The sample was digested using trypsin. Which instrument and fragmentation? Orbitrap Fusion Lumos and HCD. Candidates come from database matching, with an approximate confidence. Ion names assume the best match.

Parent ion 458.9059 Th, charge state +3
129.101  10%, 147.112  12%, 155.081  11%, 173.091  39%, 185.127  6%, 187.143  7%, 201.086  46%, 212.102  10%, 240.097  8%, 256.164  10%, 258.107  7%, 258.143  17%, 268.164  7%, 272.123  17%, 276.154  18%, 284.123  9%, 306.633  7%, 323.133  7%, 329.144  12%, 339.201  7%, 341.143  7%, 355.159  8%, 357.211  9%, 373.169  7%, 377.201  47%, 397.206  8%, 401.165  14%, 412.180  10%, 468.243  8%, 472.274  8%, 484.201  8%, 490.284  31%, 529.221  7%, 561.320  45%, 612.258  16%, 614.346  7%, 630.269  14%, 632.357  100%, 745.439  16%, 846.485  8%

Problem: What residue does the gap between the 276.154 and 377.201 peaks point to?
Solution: The gap is 101.047, which matches threonine (T), residue mass 101.048.

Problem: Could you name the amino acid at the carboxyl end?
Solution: K, that is, lysine.

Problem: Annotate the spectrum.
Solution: y1-18 (129.101); y1 (147.112); a2 (173.091); internal-LA (185.127); b2 (201.086); internal-EQ-18 (240.097); internal-LAA (256.164); internal-EQ (258.107); y2-18 (258.143); b3 (272.123); y2 (276.154); internal-AEQ (329.144); internal-TLAA (357.211); a4 (373.169); y3 (377.201); b4 (401.165); y4-18 (472.274); y4 (490.284); b5 (529.221); y5 (561.320); b6-18 (612.258); y6-18 (614.346); b6 (630.269); y6 (632.357); y7 (745.439); y8 (846.485)

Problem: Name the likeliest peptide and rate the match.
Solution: AEAEQTLAALTEK - 0.99

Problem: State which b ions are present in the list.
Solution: b2, b3, b4, b5 and b6.

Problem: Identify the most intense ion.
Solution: m/z 632.357, ion y6, the last 6 residues (AALTEK), charge 1+.

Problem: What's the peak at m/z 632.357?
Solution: m/z 632.357 corresponds to y6, i.e. the last 6 residues (AALTEK), charge 1+.

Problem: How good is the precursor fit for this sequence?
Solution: Computed m/z 458.9086, giving -5.8 ppm error.